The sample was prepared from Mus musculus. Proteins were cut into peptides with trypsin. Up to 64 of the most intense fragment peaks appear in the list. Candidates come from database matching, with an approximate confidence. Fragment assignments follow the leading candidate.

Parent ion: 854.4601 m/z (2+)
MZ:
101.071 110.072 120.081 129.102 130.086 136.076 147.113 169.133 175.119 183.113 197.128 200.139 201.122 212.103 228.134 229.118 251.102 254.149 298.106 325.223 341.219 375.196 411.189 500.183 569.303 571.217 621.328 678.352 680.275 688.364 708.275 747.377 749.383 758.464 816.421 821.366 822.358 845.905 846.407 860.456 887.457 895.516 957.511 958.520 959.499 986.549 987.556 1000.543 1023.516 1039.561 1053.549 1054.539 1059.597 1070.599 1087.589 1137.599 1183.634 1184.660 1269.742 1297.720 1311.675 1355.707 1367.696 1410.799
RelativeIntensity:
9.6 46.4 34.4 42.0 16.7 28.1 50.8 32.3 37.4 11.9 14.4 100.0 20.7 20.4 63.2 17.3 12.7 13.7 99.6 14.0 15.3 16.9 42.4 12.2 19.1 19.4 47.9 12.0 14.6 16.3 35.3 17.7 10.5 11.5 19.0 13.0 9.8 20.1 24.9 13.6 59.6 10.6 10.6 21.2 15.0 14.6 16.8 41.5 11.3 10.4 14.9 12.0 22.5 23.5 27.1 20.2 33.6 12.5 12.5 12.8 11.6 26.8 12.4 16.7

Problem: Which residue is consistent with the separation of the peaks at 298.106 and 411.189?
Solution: The separation is 113.083, consistent with leucine or isoleucine (L/I) at residue mass 113.084.

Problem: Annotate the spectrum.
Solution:
- 200.139: a2
- 298.106: y2
- 228.134: b2
- 147.113: y1
- 621.328: y5
- 411.189: y3
- 129.102: y1-H2O
- 120.081: immonium F
- 1087.589: b10
- 1059.597: a10
- 1410.799: b13
- 130.086: y1-NH3
- 341.219: b3
- 1053.549: y8
- 1297.720: b12
- 1367.696: y12

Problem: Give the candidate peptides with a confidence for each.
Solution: NILGGTVFREPIIC(triox)K - fairly high, 90%

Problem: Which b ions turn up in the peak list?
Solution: b2, b3, b10, b12 and b13.

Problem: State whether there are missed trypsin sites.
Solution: It contains 1, located after R9.

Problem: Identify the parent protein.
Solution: Isocitrate dehydrogenase [NADP], mitochondrial (Idh2, P54071), residues 141 to 155.

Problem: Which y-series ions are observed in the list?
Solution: y1, y2, y3, y5, y8 and y12.